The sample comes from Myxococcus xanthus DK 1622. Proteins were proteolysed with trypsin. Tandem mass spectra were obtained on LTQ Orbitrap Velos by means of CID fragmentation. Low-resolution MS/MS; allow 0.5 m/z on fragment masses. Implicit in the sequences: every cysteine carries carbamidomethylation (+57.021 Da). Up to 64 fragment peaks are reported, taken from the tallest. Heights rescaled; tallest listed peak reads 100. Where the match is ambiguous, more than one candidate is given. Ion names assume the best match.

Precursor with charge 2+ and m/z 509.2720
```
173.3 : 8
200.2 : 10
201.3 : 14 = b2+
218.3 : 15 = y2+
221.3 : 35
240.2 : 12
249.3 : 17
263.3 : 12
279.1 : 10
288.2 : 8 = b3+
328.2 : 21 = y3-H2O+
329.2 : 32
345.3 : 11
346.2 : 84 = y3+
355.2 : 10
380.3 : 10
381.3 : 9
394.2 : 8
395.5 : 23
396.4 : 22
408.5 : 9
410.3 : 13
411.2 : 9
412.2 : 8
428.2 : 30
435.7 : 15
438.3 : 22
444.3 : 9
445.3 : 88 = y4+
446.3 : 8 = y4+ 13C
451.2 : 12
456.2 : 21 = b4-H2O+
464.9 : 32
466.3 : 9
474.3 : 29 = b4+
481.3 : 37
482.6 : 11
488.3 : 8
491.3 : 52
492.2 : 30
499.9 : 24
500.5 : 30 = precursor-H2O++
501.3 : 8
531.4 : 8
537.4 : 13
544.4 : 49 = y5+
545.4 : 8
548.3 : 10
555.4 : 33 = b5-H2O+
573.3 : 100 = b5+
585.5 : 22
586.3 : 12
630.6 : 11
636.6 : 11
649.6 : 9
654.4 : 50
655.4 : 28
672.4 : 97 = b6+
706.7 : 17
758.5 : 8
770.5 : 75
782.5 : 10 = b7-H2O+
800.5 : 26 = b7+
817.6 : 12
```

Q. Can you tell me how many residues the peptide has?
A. It has 9 residues.

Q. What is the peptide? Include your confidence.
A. SLSWVVQQA, very strong

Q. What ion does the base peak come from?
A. For m/z 573.3, the assignment is b5+: the first 5 residues (SLSWV), charge 1+.

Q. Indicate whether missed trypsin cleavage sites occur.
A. None.

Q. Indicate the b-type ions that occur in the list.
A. b2, b3, b4, b5, b6 and b7.